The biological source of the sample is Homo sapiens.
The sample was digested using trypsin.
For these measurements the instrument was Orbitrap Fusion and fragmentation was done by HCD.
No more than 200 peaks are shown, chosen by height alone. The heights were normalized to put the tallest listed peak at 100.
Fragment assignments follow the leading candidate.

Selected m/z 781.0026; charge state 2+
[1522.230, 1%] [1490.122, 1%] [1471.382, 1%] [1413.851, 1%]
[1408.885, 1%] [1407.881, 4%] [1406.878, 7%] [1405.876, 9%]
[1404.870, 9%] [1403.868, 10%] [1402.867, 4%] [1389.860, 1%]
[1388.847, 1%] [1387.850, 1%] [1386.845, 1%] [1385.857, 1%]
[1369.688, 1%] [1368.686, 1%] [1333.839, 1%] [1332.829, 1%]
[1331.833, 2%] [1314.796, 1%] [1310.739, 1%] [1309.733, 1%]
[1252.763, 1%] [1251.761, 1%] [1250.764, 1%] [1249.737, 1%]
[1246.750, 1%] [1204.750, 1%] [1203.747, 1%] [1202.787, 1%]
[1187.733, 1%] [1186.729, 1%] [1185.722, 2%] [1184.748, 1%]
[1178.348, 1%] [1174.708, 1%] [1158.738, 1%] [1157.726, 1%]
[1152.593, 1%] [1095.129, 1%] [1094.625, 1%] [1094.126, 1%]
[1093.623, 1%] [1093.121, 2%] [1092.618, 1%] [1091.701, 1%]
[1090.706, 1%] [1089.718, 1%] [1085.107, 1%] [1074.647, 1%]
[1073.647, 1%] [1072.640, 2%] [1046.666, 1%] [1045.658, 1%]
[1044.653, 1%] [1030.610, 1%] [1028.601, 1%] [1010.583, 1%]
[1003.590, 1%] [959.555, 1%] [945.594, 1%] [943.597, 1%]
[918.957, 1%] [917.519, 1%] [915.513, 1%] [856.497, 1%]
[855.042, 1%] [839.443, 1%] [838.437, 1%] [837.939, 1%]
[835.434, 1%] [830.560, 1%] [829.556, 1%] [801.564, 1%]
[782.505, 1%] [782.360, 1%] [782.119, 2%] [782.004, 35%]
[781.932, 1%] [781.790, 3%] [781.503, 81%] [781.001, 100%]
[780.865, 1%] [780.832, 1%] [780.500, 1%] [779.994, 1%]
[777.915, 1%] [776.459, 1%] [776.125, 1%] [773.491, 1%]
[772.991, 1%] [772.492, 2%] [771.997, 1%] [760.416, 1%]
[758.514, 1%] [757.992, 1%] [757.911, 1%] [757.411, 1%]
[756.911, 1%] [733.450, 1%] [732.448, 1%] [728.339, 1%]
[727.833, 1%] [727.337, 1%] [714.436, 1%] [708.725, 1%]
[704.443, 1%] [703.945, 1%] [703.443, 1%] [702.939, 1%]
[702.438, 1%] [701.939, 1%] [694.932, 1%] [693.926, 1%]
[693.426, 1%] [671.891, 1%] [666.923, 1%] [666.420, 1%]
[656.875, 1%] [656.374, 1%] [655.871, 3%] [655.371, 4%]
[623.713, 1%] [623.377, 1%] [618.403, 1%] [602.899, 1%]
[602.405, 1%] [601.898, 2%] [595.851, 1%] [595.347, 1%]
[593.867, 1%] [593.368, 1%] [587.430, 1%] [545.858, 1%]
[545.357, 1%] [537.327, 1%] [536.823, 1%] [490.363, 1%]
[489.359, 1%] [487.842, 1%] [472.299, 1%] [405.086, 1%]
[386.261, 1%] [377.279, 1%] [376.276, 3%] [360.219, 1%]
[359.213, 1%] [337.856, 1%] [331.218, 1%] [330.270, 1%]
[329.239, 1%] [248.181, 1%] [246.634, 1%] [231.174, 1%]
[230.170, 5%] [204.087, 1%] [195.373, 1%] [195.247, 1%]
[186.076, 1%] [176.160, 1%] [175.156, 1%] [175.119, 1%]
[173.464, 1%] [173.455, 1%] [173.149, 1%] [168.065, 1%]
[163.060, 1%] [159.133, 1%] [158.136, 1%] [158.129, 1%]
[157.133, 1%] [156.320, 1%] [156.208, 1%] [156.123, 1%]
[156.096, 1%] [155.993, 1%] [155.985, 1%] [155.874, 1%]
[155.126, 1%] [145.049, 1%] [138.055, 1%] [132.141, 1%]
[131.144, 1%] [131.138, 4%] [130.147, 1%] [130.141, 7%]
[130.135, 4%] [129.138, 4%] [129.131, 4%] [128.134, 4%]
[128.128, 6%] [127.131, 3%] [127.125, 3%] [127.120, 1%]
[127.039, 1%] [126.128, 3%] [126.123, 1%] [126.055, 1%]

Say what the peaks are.
y1 +K[+229.1629] 376.276 | y2 +I 489.359 | y3 +E 618.403 | y4 +N 732.448 | y5++ +K[+229.1629] 545.357 | y6 +L 1202.787 | y6++ 601.898 | b1 +[+229.1629]-E 359.213 | b2 +L 472.299 | b3 +K[+229.1629] 829.556 | b4 +N 943.597 | b5 +E 1072.640 | b5++ 536.823 | b6 +I 1185.722 | b6++ 593.368 | y4-H2O 714.436 | a1 331.218 | a3 801.564 | a6 1157.726 | parent-H2O++ 771.997 | parent-NH3++ 772.492 | parent++ 781.001 | whole tag 230.170 | reporter 126.123 | reporter 126.128 | reporter 127.120 | reporter 127.125 | reporter 127.131 | reporter 128.128 | reporter 128.134 | reporter 129.131 | reporter 129.138 | reporter 130.135 | reporter 130.141 | reporter 130.147 | reporter 131.138 | reporter 131.144 | reporter isotope 132.141 | whole tag isotope 231.174 | b1 isotope 360.219 | y1 isotope 377.279 | y2 isotope 490.363 | b5++ isotope 537.327 | y5++ isotope 545.858 | b6++ isotope 593.867 | y6++ isotope 602.405 | y4 isotope 733.450 | parent-NH3++ isotope 772.991 | parent-NH3++ 2nd isotope 773.491 | parent++ isotope 781.503 | parent++ 2nd isotope 782.004 | parent++ 3rd isotope 782.505 | b3 isotope 830.560 | b5 isotope 1073.647 | b5 2nd isotope 1074.647 | a6 isotope 1158.738 | b6 isotope 1186.729 | b6 2nd isotope 1187.733

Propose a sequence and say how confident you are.
[+229.1629]-ELK[+229.1629]NEIK[+229.1629]
Confidence: 99%

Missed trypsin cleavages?
1 missed, following K3.